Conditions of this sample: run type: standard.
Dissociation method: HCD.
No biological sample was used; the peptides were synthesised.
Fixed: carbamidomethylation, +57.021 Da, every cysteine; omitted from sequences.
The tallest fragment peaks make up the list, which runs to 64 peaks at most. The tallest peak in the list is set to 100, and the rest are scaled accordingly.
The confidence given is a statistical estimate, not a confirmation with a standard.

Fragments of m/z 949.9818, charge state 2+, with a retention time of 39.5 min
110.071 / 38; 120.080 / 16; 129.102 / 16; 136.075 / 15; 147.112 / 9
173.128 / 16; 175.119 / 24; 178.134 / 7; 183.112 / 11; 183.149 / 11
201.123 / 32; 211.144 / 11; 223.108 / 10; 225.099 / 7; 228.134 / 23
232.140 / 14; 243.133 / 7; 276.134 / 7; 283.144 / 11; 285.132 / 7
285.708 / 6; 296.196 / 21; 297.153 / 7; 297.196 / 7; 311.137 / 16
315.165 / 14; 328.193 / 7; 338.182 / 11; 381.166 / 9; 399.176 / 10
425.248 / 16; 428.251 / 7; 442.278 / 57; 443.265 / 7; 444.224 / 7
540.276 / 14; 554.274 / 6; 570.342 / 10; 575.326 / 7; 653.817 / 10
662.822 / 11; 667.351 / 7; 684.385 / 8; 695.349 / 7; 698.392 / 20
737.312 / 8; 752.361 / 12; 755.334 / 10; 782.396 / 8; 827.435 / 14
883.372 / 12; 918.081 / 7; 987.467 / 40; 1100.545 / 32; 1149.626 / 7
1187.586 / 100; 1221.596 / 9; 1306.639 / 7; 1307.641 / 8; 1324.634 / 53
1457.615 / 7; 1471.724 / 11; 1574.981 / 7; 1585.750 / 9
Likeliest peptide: LSLNFHSLCEQQPIGR (0.99)
Elemental formula: C82H131N25O25S; Calculated mass: 1897.9469 Da; Cleavages seen: 13 of 15; Measured neutral mass: 1897.949 Da
Fragment ions: 110.071 Imm-H; 120.080 Imm-F; 173.128 a2; 175.119 y1; 183.112 b2-H2O; 183.149 internal PI-CO; 201.123 b2; 211.144 internal PI; 225.099 internal HS; 228.134 internal LN; 232.140 y2; 285.132 internal FH; 296.196 b3-H2O; 297.153 internal SLN-H2O; 315.165 internal SLN; 328.193 y3-NH3; 338.182 internal HSL; 399.176 internal NFH; 425.248 y4-NH3; 428.251 b4; 442.278 y4; 570.342 y5; 575.326 b5; 653.817 y11-H2O^2; 662.822 y11^2; 695.349 b6-NH3; 698.392 y6; 827.435 y7; 987.467 y8; 1100.545 y9; 1187.586 y10; 1306.639 y11-H2O; 1307.641 y11-H2O M+1; 1324.634 y11; 1471.724 y12; 1585.750 y13